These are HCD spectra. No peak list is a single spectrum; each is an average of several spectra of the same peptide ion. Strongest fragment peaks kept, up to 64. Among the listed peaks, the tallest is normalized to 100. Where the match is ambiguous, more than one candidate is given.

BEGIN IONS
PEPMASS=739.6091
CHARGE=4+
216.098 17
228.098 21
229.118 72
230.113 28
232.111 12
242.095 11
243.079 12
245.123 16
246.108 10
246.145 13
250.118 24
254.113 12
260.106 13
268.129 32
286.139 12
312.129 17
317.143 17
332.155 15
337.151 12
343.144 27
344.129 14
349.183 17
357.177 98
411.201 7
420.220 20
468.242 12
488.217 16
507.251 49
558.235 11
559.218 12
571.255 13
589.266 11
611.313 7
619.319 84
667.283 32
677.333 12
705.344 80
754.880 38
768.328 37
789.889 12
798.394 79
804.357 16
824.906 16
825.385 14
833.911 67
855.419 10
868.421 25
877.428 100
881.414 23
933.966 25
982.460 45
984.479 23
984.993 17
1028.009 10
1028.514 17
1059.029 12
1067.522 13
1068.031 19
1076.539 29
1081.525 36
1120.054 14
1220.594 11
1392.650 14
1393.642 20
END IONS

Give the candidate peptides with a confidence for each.
DIQMTQSPSTLSASVGDRVTITC[+57.0215]SASSR
How sure: very high
Lower-ranked matches: -

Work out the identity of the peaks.
y3 +SSR: 349.18
y4 +A: 420.22
y5 +S: 507.25
y6 +C[+57.0215]: 667.28
y7 +T: 768.33
y8 +I: 881.41
y9 +T: 982.46
y10 +V: 1081.53
y11++ +R: 619.32
y13++ +GD: 705.34
y14++ +V: 754.88
y15++ +S: 798.39
y16++ +A: 833.91
y17++ +S: 877.43
y18++ +L: 933.97
y20++ +ST: 1028.01
y21++ +P: 1076.54
y22++ +S: 1120.05
b2 +DI: 229.12
b3 +Q: 357.18
b4 +M: 488.22
b5 +T: 589.27
b7 +QS: 804.36
y2-NH3: 245.12
y3-NH3: 332.16
y11-NH3: 1220.59
y13-NH3: 1392.65
y16-H2O++: 824.91
y17-H2O++: 868.42
y21-H2O++: 1067.52
y21-NH3++: 1068.03
b5-H2O: 571.26
int(QS): 216.10
int(SAS-H2O): 228.10
int(TQ): 230.11
int(QM-CO): 232.11
int(SAS): 246.11
int(QM): 260.11
int(PST-H2O): 268.13
int(PST): 286.14
int(TQS): 317.14
y20++ 13C: 1028.51
y13-NH3 13C: 1393.64